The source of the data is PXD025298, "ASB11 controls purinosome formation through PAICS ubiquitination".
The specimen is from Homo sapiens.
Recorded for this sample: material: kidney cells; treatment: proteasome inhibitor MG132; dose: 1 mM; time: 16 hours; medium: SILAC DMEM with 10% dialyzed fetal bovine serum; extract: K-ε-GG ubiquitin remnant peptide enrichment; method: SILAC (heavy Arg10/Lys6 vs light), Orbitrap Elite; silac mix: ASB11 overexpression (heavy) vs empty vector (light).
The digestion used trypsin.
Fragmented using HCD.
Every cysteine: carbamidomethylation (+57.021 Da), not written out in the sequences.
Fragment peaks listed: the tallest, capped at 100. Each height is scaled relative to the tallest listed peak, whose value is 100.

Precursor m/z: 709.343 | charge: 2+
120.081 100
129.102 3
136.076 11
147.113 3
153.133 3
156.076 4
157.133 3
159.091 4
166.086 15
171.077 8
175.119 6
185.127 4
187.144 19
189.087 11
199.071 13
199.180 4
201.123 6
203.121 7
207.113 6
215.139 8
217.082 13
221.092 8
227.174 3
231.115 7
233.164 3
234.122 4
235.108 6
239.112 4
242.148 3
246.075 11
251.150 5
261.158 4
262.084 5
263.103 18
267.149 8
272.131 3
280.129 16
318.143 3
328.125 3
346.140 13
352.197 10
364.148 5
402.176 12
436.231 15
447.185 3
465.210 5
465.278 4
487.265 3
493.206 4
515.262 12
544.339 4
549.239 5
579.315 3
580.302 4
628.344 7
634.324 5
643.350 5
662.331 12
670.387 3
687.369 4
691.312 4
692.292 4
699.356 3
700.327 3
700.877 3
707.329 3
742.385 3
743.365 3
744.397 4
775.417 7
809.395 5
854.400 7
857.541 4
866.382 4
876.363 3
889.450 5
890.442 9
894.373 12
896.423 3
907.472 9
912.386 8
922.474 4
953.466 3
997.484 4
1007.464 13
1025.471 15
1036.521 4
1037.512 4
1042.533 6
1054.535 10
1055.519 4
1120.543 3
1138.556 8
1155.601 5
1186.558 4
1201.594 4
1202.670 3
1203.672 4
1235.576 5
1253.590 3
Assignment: ESFFYTHLINF
Reliability: secure, 99%
Next best: nothing close
Calculated mass: 1416.6714 Da; Explained intensity: 58%; Bond coverage: 9 of 10; Peptide ends: one end was not made by the enzyme
Fragment matches: immonium F 120.08, y2-NH3 263.10, y2 280.13, b8 1025.47, y1 166.09, b2 217.08, b2-H2O 199.07, b3-H2O 346.14, b8-H2O 1007.46, internal-YTH 402.18, internal-YTHL 515.26, b7-H2O 894.37, a2 189.09, immonium Y 136.08, y8 1054.54, internal-THL 352.20, y7 907.47, y7-NH3 890.44, b9 1138.56, b7 912.39, internal-SF 235.11, internal-SF-CO 207.11, b3 364.15, internal-HL 251.15, b10-NH3 1235.58, y7-H2O 889.45, internal-FYTH 549.24, y5 643.35, a8 997.48, internal-TH 239.11, y6 744.40, y8-H2O 1036.52, b4-H2O 493.21, y9 1201.59, y8-NH3 1037.51, internal-THLI 465.28, internal-LI-CO 199.18, b9-H2O 1120.54, internal-LI 227.17, prec-H2O(2+) 700.33